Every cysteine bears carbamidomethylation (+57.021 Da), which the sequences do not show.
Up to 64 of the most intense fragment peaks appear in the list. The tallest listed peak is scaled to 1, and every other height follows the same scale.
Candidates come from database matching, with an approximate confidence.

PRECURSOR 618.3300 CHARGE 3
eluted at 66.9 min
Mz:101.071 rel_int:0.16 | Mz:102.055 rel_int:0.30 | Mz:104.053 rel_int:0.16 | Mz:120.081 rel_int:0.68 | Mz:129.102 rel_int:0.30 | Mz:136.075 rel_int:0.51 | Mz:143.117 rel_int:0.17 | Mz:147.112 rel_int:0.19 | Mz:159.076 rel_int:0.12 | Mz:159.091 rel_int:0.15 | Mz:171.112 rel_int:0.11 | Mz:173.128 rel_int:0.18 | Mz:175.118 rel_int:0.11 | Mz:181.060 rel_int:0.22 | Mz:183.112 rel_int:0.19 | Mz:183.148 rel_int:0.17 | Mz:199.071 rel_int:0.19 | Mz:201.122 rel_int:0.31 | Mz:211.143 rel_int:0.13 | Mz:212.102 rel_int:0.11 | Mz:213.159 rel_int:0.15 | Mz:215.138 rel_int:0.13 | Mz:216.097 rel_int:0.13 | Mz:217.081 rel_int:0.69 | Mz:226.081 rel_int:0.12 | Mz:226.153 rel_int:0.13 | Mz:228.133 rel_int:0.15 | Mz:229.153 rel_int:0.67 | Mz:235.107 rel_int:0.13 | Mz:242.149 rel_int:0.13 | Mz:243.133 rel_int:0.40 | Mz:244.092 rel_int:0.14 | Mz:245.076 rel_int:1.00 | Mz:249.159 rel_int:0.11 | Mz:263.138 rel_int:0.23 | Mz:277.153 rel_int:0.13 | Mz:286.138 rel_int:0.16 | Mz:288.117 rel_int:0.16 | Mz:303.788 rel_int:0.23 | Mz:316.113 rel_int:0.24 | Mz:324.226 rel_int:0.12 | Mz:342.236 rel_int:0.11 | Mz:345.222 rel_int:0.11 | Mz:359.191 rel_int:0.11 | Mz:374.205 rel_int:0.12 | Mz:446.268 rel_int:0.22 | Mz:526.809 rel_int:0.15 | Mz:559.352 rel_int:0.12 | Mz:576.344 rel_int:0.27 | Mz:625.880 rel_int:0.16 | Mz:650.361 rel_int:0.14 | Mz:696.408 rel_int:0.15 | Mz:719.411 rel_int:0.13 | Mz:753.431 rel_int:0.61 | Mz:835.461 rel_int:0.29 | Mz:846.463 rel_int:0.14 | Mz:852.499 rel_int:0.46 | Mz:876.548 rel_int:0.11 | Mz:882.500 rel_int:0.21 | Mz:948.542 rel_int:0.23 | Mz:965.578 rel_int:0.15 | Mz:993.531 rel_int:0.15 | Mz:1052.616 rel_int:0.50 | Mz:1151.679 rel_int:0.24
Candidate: DEATGEVVSLVGHLGTIR - confident, 99%
Modified residues: none | Mass error: -0.5 ppm | Intensity explained: 42% | Cleavages seen: 12 of 17 | From protein: U5 small nuclear ribonucleoprotein 200 kDa helicase (LOC116302199, A0A6P8IKU8)
Annotation:
Mz:101.071 rel_int:0.16 assignment:n/a | Mz:102.055 rel_int:0.30 assignment:imm E | Mz:104.053 rel_int:0.16 assignment:n/a | Mz:120.081 rel_int:0.68 assignment:n/a | Mz:129.102 rel_int:0.30 assignment:n/a | Mz:136.075 rel_int:0.51 assignment:n/a | Mz:143.117 rel_int:0.17 assignment:n/a | Mz:147.112 rel_int:0.19 assignment:n/a | Mz:159.076 rel_int:0.12 assignment:n/a | Mz:159.091 rel_int:0.15 assignment:n/a | Mz:171.112 rel_int:0.11 assignment:n/a | Mz:173.128 rel_int:0.18 assignment:n/a | Mz:175.118 rel_int:0.11 assignment:y1 | Mz:181.060 rel_int:0.22 assignment:n/a | Mz:183.112 rel_int:0.19 assignment:n/a | Mz:183.148 rel_int:0.17 assignment:n/a | Mz:199.071 rel_int:0.19 assignment:n/a | Mz:201.122 rel_int:0.31 assignment:n/a | Mz:211.143 rel_int:0.13 assignment:n/a | Mz:212.102 rel_int:0.11 assignment:n/a | Mz:213.159 rel_int:0.15 assignment:n/a | Mz:215.138 rel_int:0.13 assignment:n/a | Mz:216.097 rel_int:0.13 assignment:n/a | Mz:217.081 rel_int:0.69 assignment:a2 | Mz:226.081 rel_int:0.12 assignment:n/a | Mz:226.153 rel_int:0.13 assignment:n/a | Mz:228.133 rel_int:0.15 assignment:n/a | Mz:229.153 rel_int:0.67 assignment:n/a | Mz:235.107 rel_int:0.13 assignment:n/a | Mz:242.149 rel_int:0.13 assignment:n/a | Mz:243.133 rel_int:0.40 assignment:n/a | Mz:244.092 rel_int:0.14 assignment:n/a | Mz:245.076 rel_int:1.00 assignment:b2 | Mz:249.159 rel_int:0.11 assignment:n/a | Mz:263.138 rel_int:0.23 assignment:n/a | Mz:277.153 rel_int:0.13 assignment:n/a | Mz:286.138 rel_int:0.16 assignment:internal-GEV | Mz:288.117 rel_int:0.16 assignment:a3 | Mz:303.788 rel_int:0.23 assignment:n/a | Mz:316.113 rel_int:0.24 assignment:b3 | Mz:324.226 rel_int:0.12 assignment:n/a | Mz:342.236 rel_int:0.11 assignment:n/a | Mz:345.222 rel_int:0.11 assignment:n/a | Mz:359.191 rel_int:0.11 assignment:n/a | Mz:374.205 rel_int:0.12 assignment:n/a | Mz:446.268 rel_int:0.22 assignment:y4 | Mz:526.809 rel_int:0.15 assignment:y10^2 | Mz:559.352 rel_int:0.12 assignment:y5 | Mz:576.344 rel_int:0.27 assignment:y11^2 | Mz:625.880 rel_int:0.16 assignment:y12^2 | Mz:650.361 rel_int:0.14 assignment:n/a | Mz:696.408 rel_int:0.15 assignment:y6 | Mz:719.411 rel_int:0.13 assignment:n/a | Mz:753.431 rel_int:0.61 assignment:y7 | Mz:835.461 rel_int:0.29 assignment:y8-NH3 | Mz:846.463 rel_int:0.14 assignment:n/a | Mz:852.499 rel_int:0.46 assignment:y8 | Mz:876.548 rel_int:0.11 assignment:n/a | Mz:882.500 rel_int:0.21 assignment:n/a | Mz:948.542 rel_int:0.23 assignment:y9-NH3 | Mz:965.578 rel_int:0.15 assignment:y9 | Mz:993.531 rel_int:0.15 assignment:n/a | Mz:1052.616 rel_int:0.50 assignment:y10 | Mz:1151.679 rel_int:0.24 assignment:y11

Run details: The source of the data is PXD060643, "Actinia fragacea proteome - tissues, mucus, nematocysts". The origin of the sample is Actinia fragacea. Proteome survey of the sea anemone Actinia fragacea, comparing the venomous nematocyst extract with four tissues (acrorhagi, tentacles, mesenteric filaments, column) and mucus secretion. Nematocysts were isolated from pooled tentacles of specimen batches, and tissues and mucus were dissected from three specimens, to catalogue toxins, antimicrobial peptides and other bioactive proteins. Sample conditions: extract: SDT buffer protein extract, trypsin digest. Protein cleavage by trypsin. Fragment spectra were generated by HCD and measured on Q Exactive HF.